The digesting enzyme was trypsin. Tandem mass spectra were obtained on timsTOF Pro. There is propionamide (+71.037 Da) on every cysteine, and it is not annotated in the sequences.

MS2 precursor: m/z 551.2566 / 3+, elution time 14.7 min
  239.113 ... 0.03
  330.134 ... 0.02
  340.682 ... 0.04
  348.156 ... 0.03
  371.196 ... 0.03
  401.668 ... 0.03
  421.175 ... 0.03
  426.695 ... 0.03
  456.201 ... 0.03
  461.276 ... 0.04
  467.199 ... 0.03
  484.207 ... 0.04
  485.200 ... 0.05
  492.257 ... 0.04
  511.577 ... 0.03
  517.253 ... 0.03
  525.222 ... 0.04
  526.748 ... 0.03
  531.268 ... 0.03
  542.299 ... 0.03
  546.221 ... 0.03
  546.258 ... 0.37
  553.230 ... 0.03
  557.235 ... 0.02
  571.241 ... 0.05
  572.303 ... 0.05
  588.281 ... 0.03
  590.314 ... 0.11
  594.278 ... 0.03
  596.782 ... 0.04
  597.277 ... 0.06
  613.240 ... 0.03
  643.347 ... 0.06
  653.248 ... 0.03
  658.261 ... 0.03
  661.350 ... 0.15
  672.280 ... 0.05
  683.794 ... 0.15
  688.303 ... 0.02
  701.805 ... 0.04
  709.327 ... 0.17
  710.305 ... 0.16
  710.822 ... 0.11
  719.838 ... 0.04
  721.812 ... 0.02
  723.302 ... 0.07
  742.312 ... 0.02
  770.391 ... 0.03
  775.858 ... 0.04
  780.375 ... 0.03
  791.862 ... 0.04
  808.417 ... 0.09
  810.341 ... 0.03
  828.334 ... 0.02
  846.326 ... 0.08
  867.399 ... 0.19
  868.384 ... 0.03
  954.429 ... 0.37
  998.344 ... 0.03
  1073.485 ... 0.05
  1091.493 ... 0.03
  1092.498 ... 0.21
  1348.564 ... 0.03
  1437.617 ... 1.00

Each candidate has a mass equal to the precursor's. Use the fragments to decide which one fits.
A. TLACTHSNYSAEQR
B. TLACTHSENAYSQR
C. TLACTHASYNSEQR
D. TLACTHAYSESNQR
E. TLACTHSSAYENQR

Answer: E, TLACTHSSAYENQR. A count of matched b and y ions gives 7 for A, 7 for B, 6 for C, 6 for D and 10 for E.

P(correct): 0.99
Matched peaks: internal TH 239.113, y11+++ 456.201, y4+ 546.258, y10++ 596.782, y11++ 683.794, y5+ 709.327, y12-H2O++ 710.305, y13++ 775.858, y6+ 780.375, y7+ 867.399, y8+ 954.429, y9-H2O+ 1073.485, y9+ 1091.493, y11-H2O+ 1348.564, y12+ 1437.617